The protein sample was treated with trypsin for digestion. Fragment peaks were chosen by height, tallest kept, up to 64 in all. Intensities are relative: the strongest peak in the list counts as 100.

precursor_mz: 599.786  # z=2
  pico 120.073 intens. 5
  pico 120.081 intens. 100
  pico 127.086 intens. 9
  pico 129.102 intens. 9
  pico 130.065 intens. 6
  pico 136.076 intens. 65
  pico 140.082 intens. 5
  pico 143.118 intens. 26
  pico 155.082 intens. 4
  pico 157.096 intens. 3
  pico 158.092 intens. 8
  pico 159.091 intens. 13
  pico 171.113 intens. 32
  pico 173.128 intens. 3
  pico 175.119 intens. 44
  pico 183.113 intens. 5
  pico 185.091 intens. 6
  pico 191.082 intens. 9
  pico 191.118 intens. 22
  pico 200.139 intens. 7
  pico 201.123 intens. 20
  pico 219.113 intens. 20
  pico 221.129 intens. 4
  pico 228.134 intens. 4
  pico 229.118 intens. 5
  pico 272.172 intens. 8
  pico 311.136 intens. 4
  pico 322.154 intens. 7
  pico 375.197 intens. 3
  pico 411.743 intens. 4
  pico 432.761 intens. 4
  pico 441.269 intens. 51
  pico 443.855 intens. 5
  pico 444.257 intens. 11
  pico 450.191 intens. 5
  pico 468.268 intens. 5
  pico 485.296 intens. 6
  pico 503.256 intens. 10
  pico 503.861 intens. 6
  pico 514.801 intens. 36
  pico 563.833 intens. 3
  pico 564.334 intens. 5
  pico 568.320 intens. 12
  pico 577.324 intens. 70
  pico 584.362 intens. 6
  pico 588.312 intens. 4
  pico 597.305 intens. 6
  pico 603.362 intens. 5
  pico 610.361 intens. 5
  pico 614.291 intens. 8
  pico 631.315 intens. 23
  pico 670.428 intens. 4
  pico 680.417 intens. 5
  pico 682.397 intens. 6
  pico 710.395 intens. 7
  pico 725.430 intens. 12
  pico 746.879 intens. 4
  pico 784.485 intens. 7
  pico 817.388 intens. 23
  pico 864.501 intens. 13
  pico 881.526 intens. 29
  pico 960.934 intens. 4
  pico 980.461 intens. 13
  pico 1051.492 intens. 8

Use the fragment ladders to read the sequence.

Neutral precursor mass: 1197.557 Da, from m/z 599.786 at charge 2+.

In the y series, reading runs from the C-terminus and begins at water plus a proton (19.018):
y1 175.119: +156.101 = R
y3 375.197: +200.078 = a mass that would fit A + E, or C + P
y4 503.256: +128.059 = Q
y5 631.315: +128.059 = Q
y6 817.388: +186.073 = W
y7 980.461: +163.073 = Y
y8 1051.492: +71.031 = A
Intact peptide (MH+) less the final y ion: 147.07 = F

Partial sequence: FAYWQQ<gap 200.078>R.

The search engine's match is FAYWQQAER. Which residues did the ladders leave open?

Gap 200.078 -> AE (200.080)
Its calculated mass is 1197.557 Da, and the precursor gives 1197.557.

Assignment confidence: 99%
Explained peaks: y1 175.119; y3 375.197; y4 503.256; y5 631.315; y6 817.388; y7 980.461; y8 1051.492; b2 219.113; y1-NH3 158.092; y5-NH3 614.291; a2 191.118; Imm-F 120.081; Imm-Y 136.076; Imm-W 159.091